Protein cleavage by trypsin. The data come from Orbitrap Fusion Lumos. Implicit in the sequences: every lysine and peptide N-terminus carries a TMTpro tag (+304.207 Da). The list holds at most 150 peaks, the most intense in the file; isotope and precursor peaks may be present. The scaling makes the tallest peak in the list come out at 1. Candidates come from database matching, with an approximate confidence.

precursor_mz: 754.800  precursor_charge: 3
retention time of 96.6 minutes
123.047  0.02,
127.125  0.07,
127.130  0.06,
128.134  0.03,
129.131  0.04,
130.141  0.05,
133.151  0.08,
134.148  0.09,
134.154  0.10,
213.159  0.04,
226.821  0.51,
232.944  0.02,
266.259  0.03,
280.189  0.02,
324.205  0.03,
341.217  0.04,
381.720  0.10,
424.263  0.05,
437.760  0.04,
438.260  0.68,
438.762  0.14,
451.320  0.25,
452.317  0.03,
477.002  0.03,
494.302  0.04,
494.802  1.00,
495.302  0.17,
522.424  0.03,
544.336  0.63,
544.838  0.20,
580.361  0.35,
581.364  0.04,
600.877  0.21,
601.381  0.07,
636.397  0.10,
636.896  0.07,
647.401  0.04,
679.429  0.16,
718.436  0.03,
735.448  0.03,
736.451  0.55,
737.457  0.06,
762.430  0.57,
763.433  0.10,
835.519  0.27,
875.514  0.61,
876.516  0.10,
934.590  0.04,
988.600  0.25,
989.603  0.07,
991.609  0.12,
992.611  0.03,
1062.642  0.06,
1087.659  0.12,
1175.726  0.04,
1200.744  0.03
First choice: ASLADIIVLAGVVGVEK (confidence 0.99)
Monoisotopic mass: 2261.3856 Da | Share of listed intensity explained: 51% | Bond coverage: 13 of 16 | Measured neutral mass: 2261.378 Da | Residues the ladder does not order: A1-A4
Peak identities:
m/z 127.13: reporter ion
m/z 127.13: reporter ion
m/z 128.13: reporter ion
m/z 129.13: reporter ion
m/z 130.14: reporter ion
m/z 133.15: reporter ion
m/z 134.15: reporter ion
m/z 134.15: reporter ion
m/z 213.16: internal IV
m/z 341.22: internal VLAG
m/z 451.32: y(1)
m/z 580.36: y(2)
m/z 581.36: y(2) 13C
m/z 647.40: b(4)
m/z 679.43: y(3)
m/z 718.44: y(4)-H2O
m/z 736.45: y(4)
m/z 737.46: y(4) 13C
m/z 762.43: b(5)
m/z 763.43: b(5) 13C
m/z 835.52: y(5)
m/z 875.51: b(6)
m/z 876.52: b(6) 13C
m/z 934.59: y(6)
m/z 988.60: b(7)
m/z 989.60: b(7) 13C
m/z 991.61: y(7)
m/z 992.61: y(7) 13C
m/z 1062.64: y(8)
m/z 1087.66: b(8)
m/z 1175.73: y(9)
m/z 1200.74: b(9)